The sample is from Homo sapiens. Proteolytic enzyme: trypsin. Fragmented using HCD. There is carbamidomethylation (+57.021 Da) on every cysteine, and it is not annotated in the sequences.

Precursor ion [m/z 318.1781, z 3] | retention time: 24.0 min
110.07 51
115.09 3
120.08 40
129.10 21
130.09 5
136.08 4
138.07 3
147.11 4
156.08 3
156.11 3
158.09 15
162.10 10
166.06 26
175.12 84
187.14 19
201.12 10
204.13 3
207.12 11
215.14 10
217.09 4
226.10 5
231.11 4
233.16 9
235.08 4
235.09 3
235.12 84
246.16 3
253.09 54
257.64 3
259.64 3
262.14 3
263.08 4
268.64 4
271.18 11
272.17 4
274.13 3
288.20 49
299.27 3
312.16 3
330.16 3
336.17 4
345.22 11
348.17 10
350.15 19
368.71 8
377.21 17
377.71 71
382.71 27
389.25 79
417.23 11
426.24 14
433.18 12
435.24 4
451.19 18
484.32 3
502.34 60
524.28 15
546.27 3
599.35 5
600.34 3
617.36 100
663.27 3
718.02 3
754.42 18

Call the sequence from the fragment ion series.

The precursor at m/z 318.1781 with charge 3+ has a neutral mass of 951.512 Da.

y series, read from the C-terminus, beginning at water plus a proton (19.018):
y1 175.12: +156.10 = R
y2 288.20: +113.08 = L/I
y3 389.25: +101.05 = T
y4 502.34: +113.09 = L/I
y5 617.36: +115.02 = D
y6 754.42: +137.06 = H
The gap from the last y ion to the whole peptide (MH+) is 198.10, which corresponds to maybe P + T; order not shown

Reading from the N-terminal end, the b series starts at a proton (1.007):
b ion 336.17: +335.16 = unidentified residues
b ion 451.19: +115.02 = D

Reading, N- to C-terminus: [gap 198.10]HDLTLR (unresolved stretches are given as masses). L is written for L/I.

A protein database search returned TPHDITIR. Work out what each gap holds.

TP weighs 198.100, for the gap of 198.10.
The whole peptide comes to 951.514 Da, against 951.512 measured.

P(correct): 99%
Fragment assignments: 110.07 immonium H | 158.09 y1-NH3 | 175.12 y1 | 187.14 internal-IT-CO | 207.12 internal-PH-CO | 215.14 internal-IT | 217.09 b4-H2O(2+) | 226.10 b4(2+) | 235.12 internal-PH | 253.09 internal-HD | 271.18 y2-NH3 | 288.20 y2 | 312.16 internal-DIT-H2O | 330.16 internal-DIT | 336.17 b3 | 350.15 internal-PHD | 368.71 y6-H2O(2+) | 377.71 y6(2+) | 389.25 y3 | 417.23 y7-H2O(2+) | 426.24 y7(2+) | 433.18 b4-H2O | 451.19 b4 | 484.32 y4-H2O | 502.34 y4 | 546.27 b5-H2O | 599.35 y5-H2O | 600.34 y5-NH3 | 617.36 y5 | 754.42 y6